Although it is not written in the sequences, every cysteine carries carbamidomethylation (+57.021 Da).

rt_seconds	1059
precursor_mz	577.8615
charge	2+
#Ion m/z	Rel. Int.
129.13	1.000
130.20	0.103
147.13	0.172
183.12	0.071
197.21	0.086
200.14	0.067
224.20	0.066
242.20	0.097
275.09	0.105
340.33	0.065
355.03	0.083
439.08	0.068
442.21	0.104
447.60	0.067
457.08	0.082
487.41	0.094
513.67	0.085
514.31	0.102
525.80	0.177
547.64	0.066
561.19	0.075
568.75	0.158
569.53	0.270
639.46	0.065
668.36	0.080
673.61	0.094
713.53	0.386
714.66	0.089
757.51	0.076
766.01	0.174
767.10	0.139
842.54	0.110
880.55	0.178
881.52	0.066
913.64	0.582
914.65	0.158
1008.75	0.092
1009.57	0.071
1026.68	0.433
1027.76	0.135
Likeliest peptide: KLAEPELVKK [almost certain]
Modifications: none
Calculated mass: 1153.7071 Da
Error: +1.2 ppm
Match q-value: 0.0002
Source protein: CarD family transcriptional regulator (BK022_12415, A0A1S1P0B5)
Species: Methylorubrum extorquens
Stretches of unproven order: P5-E6, L7-V8
Identified fragments: {"y1-H2O": 129.13, "y1": 147.13, "b2-H2O": 224.20, "b2": 242.20, "b4": 442.21, "y4": 487.41, "y9++": 514.31, "parent-H2O++": 568.75, "b6": 668.36, "y6": 713.53, "y6 13C": 714.66, "y7": 842.54, "b8": 880.55, "b8 13C": 881.52, "y8": 913.64, "y8 13C": 914.65, "b9": 1008.75, "y9": 1026.68, "y9 13C": 1027.76}

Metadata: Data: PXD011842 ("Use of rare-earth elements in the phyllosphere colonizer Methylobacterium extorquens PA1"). The sample was obtained from Methylorubrum extorquens PA1. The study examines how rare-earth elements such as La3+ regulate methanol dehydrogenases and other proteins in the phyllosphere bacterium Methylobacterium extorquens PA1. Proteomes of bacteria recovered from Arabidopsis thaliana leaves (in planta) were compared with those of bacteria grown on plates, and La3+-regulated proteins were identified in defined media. The sample: strain: PA1; material: bacterial cells. The protein sample was treated with trypsin for digestion. The fragmentation method was HCD, and the measurements were made on Orbitrap Fusion. Fragment masses are of low resolution, good to about 0.5 m/z.